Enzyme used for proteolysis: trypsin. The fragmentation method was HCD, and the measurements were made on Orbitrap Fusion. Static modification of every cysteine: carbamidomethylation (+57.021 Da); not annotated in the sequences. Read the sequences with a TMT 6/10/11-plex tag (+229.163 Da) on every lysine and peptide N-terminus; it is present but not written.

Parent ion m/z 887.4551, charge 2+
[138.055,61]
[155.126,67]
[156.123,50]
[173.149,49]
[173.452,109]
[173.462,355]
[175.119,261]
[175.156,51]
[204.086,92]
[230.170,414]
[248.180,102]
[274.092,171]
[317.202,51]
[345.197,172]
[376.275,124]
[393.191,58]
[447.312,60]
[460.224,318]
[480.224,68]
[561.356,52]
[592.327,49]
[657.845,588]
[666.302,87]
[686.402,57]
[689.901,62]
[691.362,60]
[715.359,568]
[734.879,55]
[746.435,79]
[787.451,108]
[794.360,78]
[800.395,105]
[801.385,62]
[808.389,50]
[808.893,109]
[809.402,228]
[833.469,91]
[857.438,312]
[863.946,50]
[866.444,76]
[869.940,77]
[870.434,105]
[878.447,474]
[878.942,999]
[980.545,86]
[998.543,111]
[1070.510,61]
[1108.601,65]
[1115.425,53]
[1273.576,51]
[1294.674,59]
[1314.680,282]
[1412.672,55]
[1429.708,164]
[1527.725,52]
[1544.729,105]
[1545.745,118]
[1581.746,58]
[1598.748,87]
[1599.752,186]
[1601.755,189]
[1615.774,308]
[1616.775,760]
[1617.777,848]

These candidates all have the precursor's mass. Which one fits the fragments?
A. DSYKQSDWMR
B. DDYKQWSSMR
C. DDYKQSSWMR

B, DDYKQWSSMR.

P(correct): 0.99
Assigned peaks: 175.119 is y_1 | 393.191 is y_3 | 480.224 is y_4 | 666.302 is y_5 | 794.360 is y_6 | 1314.680 is y_8 | 657.845 is y_8²⁺ | 1429.708 is y_9 | 715.359 is y_9²⁺ | 345.197 is b_1 | 460.224 is b_2 | 980.545 is b_4 | 1108.601 is b_5 | 1294.674 is b_6 | 691.362 is b_7²⁺ | 734.879 is b_8²⁺ | 800.395 is b_9²⁺ | 1412.672 is y_9-NH3 | 317.202 is a_1 | 878.447 is precursor-H2O²⁺ | 878.942 is precursor-NH3²⁺ | 230.170 is cleaved tag